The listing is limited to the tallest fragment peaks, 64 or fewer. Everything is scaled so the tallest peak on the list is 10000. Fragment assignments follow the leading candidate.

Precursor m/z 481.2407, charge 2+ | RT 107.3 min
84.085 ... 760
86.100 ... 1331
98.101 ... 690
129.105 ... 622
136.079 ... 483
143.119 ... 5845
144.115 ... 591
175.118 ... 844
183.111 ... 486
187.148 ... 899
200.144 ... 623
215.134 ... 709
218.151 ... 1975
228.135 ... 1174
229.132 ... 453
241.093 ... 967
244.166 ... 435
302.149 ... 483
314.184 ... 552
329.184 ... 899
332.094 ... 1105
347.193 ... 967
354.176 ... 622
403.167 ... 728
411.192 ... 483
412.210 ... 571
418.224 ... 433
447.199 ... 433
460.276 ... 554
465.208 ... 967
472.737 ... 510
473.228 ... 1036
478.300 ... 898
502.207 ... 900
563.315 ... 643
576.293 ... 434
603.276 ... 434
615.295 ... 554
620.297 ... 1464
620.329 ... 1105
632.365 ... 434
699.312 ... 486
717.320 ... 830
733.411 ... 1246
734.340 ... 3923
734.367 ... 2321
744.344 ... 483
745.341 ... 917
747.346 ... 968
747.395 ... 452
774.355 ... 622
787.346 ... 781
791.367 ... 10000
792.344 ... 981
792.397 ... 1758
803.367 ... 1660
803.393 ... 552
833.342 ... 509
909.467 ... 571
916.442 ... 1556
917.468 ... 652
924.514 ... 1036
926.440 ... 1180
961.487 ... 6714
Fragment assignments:
y2 +AK	218.151
y3 +E	347.193
y4 +L	460.276
y5 +C(cam)	620.297
y6 +N	734.340
y7 +G	791.367
b2 +(cam)-LG	228.135
b4 +NC(cam)	502.207
b5 +L	615.295
b6 +E	744.344
y3-H2O	329.184
y5-NH3	603.276
y5-NH3++	302.149
y6-NH3	717.320
y7-NH3	774.355
a1	143.119
a3	314.184
precursor-NH3++	472.737
int. C(cam)LE	403.167
Suggested sequence: (cam)-LGNC(cam)LEAK
Certainty: 85%
Alternatives: something else, 15%
Modified residues: carbamidomethylation on the N-terminus and carbamidomethylation on C4; Elemental formula: C39H68N12O14S; Calculated mass: 960.4699 Da

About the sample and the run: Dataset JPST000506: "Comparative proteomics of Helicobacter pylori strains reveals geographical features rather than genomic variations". Conditions of this sample: organism: Helicobacter pylori. The protein sample was treated with trypsin for digestion.